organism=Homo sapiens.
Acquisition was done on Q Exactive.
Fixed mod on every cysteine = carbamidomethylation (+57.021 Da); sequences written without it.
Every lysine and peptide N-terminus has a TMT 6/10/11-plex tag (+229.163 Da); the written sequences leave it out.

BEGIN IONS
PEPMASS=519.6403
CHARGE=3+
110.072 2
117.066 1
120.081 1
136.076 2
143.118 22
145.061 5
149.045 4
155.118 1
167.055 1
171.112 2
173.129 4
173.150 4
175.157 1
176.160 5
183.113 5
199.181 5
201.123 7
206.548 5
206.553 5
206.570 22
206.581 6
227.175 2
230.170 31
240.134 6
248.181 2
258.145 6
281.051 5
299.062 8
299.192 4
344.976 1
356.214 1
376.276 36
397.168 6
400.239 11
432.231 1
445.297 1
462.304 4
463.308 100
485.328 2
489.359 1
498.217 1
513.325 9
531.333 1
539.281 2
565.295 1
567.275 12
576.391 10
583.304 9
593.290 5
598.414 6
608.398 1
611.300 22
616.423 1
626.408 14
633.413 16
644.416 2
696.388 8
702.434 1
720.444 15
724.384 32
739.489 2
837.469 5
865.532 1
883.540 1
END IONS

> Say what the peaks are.
y2	463.308
y1	376.276
b4	724.384
tag ion	230.170
GI-CO internal	143.118
b3	611.300
y4	633.413
y5	720.444
b4-H3PO4	626.408
b2-H3PO4	400.239
y3	576.391
b3-H3PO4	513.325
a3	583.304
a4	696.388
IS internal	201.123
ISG-H2O internal	240.134
b1	397.168
ISG internal	258.145
II-CO internal	199.181
IS-H2O internal	183.113
b3-H2O	593.290
b5	837.469
SG internal	145.061
IS-CO internal	173.129
GI internal	171.112
II internal	227.175
b5-H3PO4	739.489
y2-H2O	445.297
y5-H2O	702.434
b7-H3PO4	883.540
SG-CO internal	117.066
b2	498.217

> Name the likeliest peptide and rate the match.
S[+79.9663]TIIISGISK [98%]

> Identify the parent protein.
C2 domain-containing protein 2 (C2CD2, Q9Y426), residues 511 to 520.

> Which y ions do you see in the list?
y1, y2, y3, y4 and y5.

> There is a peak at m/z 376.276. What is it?
That's y1 at m/z 376.276, in other words the last residue (K), charge 1+.